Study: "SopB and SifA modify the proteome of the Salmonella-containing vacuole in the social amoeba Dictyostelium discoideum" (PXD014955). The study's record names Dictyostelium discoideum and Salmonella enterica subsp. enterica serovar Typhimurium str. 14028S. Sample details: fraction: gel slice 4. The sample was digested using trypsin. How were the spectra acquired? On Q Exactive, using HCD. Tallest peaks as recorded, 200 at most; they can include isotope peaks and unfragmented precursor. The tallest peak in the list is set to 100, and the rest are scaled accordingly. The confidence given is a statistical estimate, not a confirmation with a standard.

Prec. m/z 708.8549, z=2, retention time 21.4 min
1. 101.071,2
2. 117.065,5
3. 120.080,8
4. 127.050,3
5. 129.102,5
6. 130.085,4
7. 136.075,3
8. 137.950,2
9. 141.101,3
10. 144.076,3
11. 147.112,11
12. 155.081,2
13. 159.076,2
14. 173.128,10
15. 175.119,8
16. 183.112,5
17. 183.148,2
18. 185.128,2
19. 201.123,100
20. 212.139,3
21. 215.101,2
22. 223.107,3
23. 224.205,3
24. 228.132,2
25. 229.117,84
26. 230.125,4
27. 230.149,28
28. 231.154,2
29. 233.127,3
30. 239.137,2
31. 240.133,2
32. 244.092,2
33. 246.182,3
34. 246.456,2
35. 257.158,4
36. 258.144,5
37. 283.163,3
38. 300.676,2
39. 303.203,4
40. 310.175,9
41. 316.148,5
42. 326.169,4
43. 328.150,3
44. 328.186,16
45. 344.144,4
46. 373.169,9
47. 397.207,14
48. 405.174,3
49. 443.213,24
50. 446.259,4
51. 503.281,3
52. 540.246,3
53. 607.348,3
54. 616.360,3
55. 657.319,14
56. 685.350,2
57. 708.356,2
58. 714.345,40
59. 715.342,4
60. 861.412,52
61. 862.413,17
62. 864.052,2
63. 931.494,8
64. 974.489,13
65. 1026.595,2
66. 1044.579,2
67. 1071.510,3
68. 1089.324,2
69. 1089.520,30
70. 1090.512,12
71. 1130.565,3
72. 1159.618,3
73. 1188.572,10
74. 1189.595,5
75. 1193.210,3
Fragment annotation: 147.11: y1 +K, 310.18: y2 +Y, 397.21: y3 +S, 657.32: y5 +PY, 714.35: y6 +G, 861.41: y7 +F, 974.49: y8 +I, 1089.52: y9 +D, 229.12: b2 +DL, 328.19: b3 +V, 443.21: b4 +D, 129.10: y1-H2O, 130.09: y1-NH3, 1071.51: y9-H2O, 685.35: b6-H2O, 201.12: a2, 155.08: int GP, 215.10: int VD, 405.17: int GPYS, 120.08: F immonium, 136.08: Y immonium, 715.34: y6 M+1, 862.41: y7 M+1
Possible peptides:
#1 DLVDIFGPYSYK	99%
Formula: C68H97N13O20; Share of listed intensity explained: 68%; Bonds covered: 9 of 11; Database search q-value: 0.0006; Taxon: Dictyostelium discoideum; Precursor neutral mass: 1415.695 Da; Order not shown by the fragments: D1-L2, P8-Y9